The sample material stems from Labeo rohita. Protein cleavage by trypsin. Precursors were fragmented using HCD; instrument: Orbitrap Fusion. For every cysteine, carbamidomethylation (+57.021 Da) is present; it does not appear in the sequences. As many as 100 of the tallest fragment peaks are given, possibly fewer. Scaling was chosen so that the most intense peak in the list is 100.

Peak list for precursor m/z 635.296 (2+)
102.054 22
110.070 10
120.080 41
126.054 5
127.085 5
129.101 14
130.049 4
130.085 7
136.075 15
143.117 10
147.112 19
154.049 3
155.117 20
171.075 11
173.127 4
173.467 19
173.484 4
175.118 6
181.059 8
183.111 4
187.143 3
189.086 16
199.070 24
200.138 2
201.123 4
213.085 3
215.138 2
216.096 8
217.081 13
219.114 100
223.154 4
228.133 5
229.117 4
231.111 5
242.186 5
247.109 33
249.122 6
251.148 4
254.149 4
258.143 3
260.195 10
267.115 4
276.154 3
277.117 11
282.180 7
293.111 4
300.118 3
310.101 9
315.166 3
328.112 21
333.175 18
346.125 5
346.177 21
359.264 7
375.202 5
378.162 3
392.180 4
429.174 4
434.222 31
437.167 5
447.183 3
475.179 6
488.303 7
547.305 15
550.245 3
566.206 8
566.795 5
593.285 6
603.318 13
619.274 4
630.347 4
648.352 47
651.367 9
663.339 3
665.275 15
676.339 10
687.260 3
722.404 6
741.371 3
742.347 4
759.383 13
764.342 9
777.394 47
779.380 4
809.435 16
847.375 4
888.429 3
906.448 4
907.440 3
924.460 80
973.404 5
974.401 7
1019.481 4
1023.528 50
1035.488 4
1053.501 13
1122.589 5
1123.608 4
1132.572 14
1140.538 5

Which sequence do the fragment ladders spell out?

Taking the precursor at m/z 635.296 with its charge of 2+, we get a neutral mass of 1268.577 Da.

Series: y; read from: C-terminus; start: water plus a proton (19.018):
y1 147.112: +128.094 = K
y2 276.154: +129.042 = E
y3 333.175: +57.021 = G
y4 434.222: +101.047 = T
y5 547.305: +113.083 = L/I
y6 648.352: +101.047 = T
y7 777.394: +129.042 = E
y8 924.460: +147.066 = F
y9 1053.501: +129.041 = E
y10 1140.538: +87.037 = S
Last y -> MH+ (whole peptide): 129.05 = E

Series: b; read from: N-terminus; start: a proton (1.007):
b2 217.081: +216.074 = maybe D + T, or E + S; order not shown
b3 346.125: +129.044 = E

Match: ESEFETLTGEK, calculated mass 1268.577 Da. Telling L from I takes more than these masses.

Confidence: near certain
Identified fragments: 102.054 (a1); 120.080 (F immonium); 129.101 (y1-H2O); 130.085 (y1-NH3); 147.112 (y1); 187.143 (internal TL-CO); 189.086 (a2); 199.070 (b2-H2O); 215.138 (internal TL); 217.081 (b2); 249.122 (internal EF-CO); 258.143 (y2-H2O); 276.154 (y2); 277.117 (internal EF); 315.166 (y3-H2O); 328.112 (b3-H2O); 333.175 (y3); 346.125 (b3); 378.162 (internal FET); 434.222 (y4); 475.179 (b4-H2O); 547.305 (y5); 630.347 (y6-H2O); 648.352 (y6); 759.383 (y7-H2O); 777.394 (y7); 906.448 (y8-H2O); 907.440 (y8-NH3); 924.460 (y8); 1035.488 (y9-H2O); 1053.501 (y9); 1140.538 (y10)
Another precursor seems to contribute: M[+15.9949]VVDSAYEVIK (2+), giving 247.109 (b2); 260.195 (y2); 346.177 (b3); 359.264 (y3); 488.303 (y4); 619.274 (b6); 651.367 (y5); 722.404 (y6); 809.435 (y7); 1023.528 (y9)